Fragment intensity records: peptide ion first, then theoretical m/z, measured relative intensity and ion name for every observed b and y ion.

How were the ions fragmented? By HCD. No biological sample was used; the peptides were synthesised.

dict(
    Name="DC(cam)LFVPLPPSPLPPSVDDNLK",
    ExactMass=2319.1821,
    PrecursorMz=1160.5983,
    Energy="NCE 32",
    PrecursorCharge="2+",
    mz=np.array([147.113, 276.065, 389.149, 536.217, 635.286, 738.391, 892.993, 984.500, 1194.636, 1281.668, 1378.721, 1475.774, 1685.911]),
    abundance=np.array([6.0, 19.3, 49.5, 24.6, 8.3, 100.0, 6.2, 47.6, 13.4, 8.9, 17.7, 65.3, 30.6]),
    assignment=["y1", "b2", "b3", "b4", "b5", "y14++", "y17++", "y9", "y11", "y12", "y13", "y14", "y16"]
)

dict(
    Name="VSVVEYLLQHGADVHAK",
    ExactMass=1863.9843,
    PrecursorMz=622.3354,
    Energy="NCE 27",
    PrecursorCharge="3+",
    mz=np.array([147.113, 187.108, 286.176, 385.245, 454.277, 538.286, 594.828, 676.359, 697.363, 740.881, 790.415, 834.422, 839.949, 883.465]),
    abundance=np.array([8.6, 21.2, 9.1, 7.7, 7.3, 12.0, 8.6, 27.1, 8.6, 72.5, 100.0, 10.9, 61.3, 62.3]),
    assignment=["y1", "b2", "b3", "b4", "y4", "y10++", "y11++", "y12++", "y7", "y13++", "y14++", "y8", "y15++", "y16++"]
)

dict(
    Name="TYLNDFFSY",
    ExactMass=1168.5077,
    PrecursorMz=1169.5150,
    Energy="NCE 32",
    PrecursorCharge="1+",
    mz=np.array([182.081, 265.118, 269.113, 378.202, 416.182, 492.245, 563.250, 607.272, 754.341, 792.320, 901.409]),
    abundance=np.array([4.4, 100.0, 12.7, 23.9, 4.5, 9.3, 7.6, 25.7, 6.1, 1.1, 1.9]),
    assignment=["y1", "b2", "y2", "b3", "y3", "b4", "y4", "b5", "b6", "y6", "b7"]
)

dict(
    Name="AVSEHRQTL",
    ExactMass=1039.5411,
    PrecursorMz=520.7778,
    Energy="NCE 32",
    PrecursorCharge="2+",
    mz=np.array([132.102, 171.113, 233.150, 258.145, 327.688, 392.209, 404.707, 435.725, 455.230, 485.259, 517.309, 654.368, 680.347, 783.411, 808.406, 870.443, 969.511]),
    abundance=np.array([2.2, 21.0, 3.7, 4.6, 12.4, 4.5, 7.7, 45.7, 13.4, 14.5, 11.7, 34.0, 3.6, 14.2, 2.0, 100.0, 2.5]),
    assignment=["y1", "b2", "y2", "b3", "y5++", "y6++", "b7++", "y7++", "b8++", "y8++", "y4", "y5", "b6", "y6", "b7", "y7", "y8"]
)

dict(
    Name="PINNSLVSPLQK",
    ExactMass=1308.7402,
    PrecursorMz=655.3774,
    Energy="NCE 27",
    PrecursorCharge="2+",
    mz=np.array([147.113, 211.144, 275.171, 325.187, 388.255, 439.230, 485.308, 526.262, 550.309, 572.340, 606.851, 639.346, 671.409, 738.414, 784.493, 825.446, 871.525, 985.568, 1035.583, 1099.611, 1163.642, 1212.695]),
    abundance=np.array([16.5, 52.8, 13.0, 28.7, 1.5, 16.4, 56.1, 15.6, 1.6, 78.2, 4.2, 16.8, 52.3, 21.6, 32.8, 18.3, 31.4, 29.6, 6.7, 100.0, 5.4, 11.4]),
    assignment=["y1", "b2", "y2", "b3", "y3", "b4", "y4", "b5", "y10++", "y5", "y11++", "b6", "y6", "b7", "y7", "b8", "y8", "y9", "b10", "y10", "b11", "y11"]
)

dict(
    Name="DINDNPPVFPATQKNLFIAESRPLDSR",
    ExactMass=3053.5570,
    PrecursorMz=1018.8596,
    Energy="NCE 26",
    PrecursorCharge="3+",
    mz=np.array([175.119, 229.118, 262.151, 343.161, 377.178, 415.728, 458.188, 480.249, 515.767, 572.231, 587.315, 645.844, 669.284, 702.386, 759.407, 769.386, 823.455, 830.448, 865.405, 887.484, 938.008, 973.526, 1022.053, 1030.528, 1095.587, 1145.121, 1193.647, 1234.632, 1242.174, 1283.158, 1290.680, 1299.195, 1356.709, 1397.214, 1413.730]),
    abundance=np.array([2.3, 15.6, 100.0, 10.7, 0.7, 5.7, 16.4, 0.9, 3.3, 20.8, 3.5, 2.0, 6.8, 1.1, 2.2, 1.1, 3.9, 2.5, 3.1, 2.5, 1.8, 2.5, 47.6, 0.6, 24.8, 3.5, 49.6, 2.7, 62.2, 1.0, 2.1, 8.5, 3.5, 7.2, 1.3]),
    assignment=["y1", "b2", "y2", "b3", "y3", "y7++", "b4", "y8++", "y9++", "b5", "y5", "y11++", "b6", "y12++", "y13++", "b14++", "y14++", "y7", "b8", "y15++", "y16++", "y17++", "y18++", "y9", "y19++", "y20++", "y21++", "b22++", "y22++", "b23++", "y11", "y23++", "y24++", "b25++", "y25++"]
)

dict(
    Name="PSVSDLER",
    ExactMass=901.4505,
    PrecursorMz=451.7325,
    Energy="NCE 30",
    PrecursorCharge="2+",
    mz=np.array([175.119, 185.092, 284.160, 304.162, 371.193, 417.246, 486.219, 532.273, 619.305, 718.373, 805.405]),
    abundance=np.array([14.4, 36.1, 4.7, 2.7, 2.4, 15.4, 2.8, 9.3, 52.2, 52.1, 100.0]),
    assignment=["y1", "b2", "b3", "y2", "b4", "y3", "b5", "y4", "y5", "y6", "y7"]
)

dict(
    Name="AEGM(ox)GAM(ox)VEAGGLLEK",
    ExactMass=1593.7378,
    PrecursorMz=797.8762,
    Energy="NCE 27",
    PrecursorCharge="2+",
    mz=np.array([147.113, 201.087, 258.108, 276.155, 389.239, 405.144, 462.165, 502.324, 531.779, 533.202, 559.345, 595.808, 616.366, 669.326, 680.238, 687.404, 697.836, 762.358, 779.306, 816.446, 908.349, 915.515, 979.386, 1036.407, 1062.550, 1093.429, 1133.587, 1190.609, 1206.513, 1319.597, 1337.644, 1394.665, 1448.640]),
    abundance=np.array([19.2, 11.3, 28.2, 25.6, 30.8, 36.1, 8.3, 7.1, 3.8, 14.4, 13.4, 4.6, 49.0, 29.9, 14.4, 59.5, 100.0, 8.4, 18.4, 84.4, 11.3, 58.2, 9.1, 2.6, 62.9, 4.2, 21.0, 72.7, 8.5, 6.7, 1.4, 8.2, 3.7]),
    assignment=["y1", "b2", "b3", "y2", "y3", "b4", "b5", "y4", "y10++", "b6", "y5", "y12++", "y6", "y13++", "b7", "y7", "y14++", "y15++", "b8", "y8", "b9", "y9", "b10", "b11", "y10", "b12", "y11", "y12", "b13", "b14", "y13", "y14", "b15"]
)

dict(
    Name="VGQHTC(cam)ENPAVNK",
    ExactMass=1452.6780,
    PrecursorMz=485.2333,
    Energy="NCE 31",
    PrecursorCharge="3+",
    mz=np.array([147.113, 157.097, 261.156, 264.661, 360.224, 406.671, 422.215, 431.261, 463.693, 512.219, 523.262, 528.314, 585.272, 642.357, 677.812, 683.293, 771.400, 812.336, 926.378, 1032.478]),
    abundance=np.array([15.2, 10.6, 35.6, 71.7, 24.2, 8.7, 6.7, 27.4, 19.6, 3.2, 8.6, 100.0, 10.6, 7.8, 39.0, 9.9, 4.4, 19.1, 19.1, 5.7]),
    assignment=["y1", "b2", "y2", "y5++", "y3", "b7++", "b4", "y4", "b8++", "b9++", "b5", "y5", "y10++", "y6", "y12++", "b6", "y7", "b7", "b8", "y9"]
)

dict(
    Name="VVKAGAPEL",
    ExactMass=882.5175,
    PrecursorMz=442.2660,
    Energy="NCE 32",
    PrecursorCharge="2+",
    mz=np.array([132.102, 199.144, 261.145, 263.671, 312.197, 327.239, 358.197, 398.276, 429.234, 486.256, 526.335, 557.293, 623.388, 685.388, 752.430, 784.456]),
    abundance=np.array([100.0, 27.6, 7.1, 2.6, 10.1, 2.4, 85.9, 10.5, 7.5, 1.6, 78.9, 4.1, 3.8, 91.1, 21.5, 22.2]),
    assignment=["y1", "b2", "y2", "b6++", "b7++", "b3", "y3", "b4", "y4", "y5", "b6", "y6", "b7", "y7", "b8", "y8"]
)

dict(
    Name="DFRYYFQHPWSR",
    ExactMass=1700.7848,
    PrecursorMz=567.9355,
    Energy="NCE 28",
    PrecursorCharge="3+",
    mz=np.array([175.119, 262.151, 273.145, 341.675, 405.704, 419.204, 446.703, 448.230, 479.238, 510.732, 545.283, 560.770, 579.262, 582.267, 642.301, 682.342, 720.828, 745.330, 764.344, 810.401, 892.399, 1020.457, 1157.516]),
    abundance=np.array([2.2, 2.5, 31.4, 11.1, 0.8, 1.5, 2.3, 5.6, 1.8, 3.2, 100.0, 1.4, 24.2, 1.4, 2.6, 14.4, 1.2, 7.3, 0.7, 2.4, 8.5, 33.2, 6.1]),
    assignment=["y1", "y2", "y4++", "y5++", "y6++", "b3", "b6++", "y3", "y7++", "b7++", "y4", "y8++", "b8++", "b4", "y9++", "y5", "b10++", "b5", "b11++", "y6", "b6", "b7", "b8"]
)

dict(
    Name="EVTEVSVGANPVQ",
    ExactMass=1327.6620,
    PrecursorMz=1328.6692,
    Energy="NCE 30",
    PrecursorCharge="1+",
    mz=np.array([147.076, 229.118, 246.145, 330.166, 343.198, 457.241, 459.209, 558.277, 585.299, 645.309, 684.367, 744.377, 771.400, 801.399, 872.436, 986.479, 1083.532]),
    abundance=np.array([17.8, 8.6, 8.6, 24.9, 100.0, 35.6, 38.1, 22.5, 8.6, 13.9, 10.5, 3.5, 7.9, 7.5, 7.6, 3.1, 1.9]),
    assignment=["y1", "b2", "y2", "b3", "y3", "y4", "b4", "b5", "y6", "b6", "y7", "b7", "y8", "b8", "b9", "b10", "b11"]
)

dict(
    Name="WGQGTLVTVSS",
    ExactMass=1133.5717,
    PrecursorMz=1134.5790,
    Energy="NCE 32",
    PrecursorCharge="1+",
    mz=np.array([193.082, 372.167, 429.188, 530.236, 643.320, 742.388, 843.436, 942.504]),
    abundance=np.array([17.7, 94.5, 33.6, 34.1, 93.7, 100.0, 27.0, 22.2]),
    assignment=["y2", "b3", "b4", "b5", "b6", "b7", "b8", "b9"]
)

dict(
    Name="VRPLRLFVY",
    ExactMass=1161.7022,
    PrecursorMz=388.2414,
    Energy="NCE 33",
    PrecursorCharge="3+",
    mz=np.array([182.081, 256.177, 311.711, 368.253, 441.787, 491.321, 882.567]),
    abundance=np.array([72.4, 15.2, 71.3, 33.0, 100.0, 13.3, 10.4]),
    assignment=["y1", "b2", "b5++", "b6++", "b7++", "b8++", "b7"]
)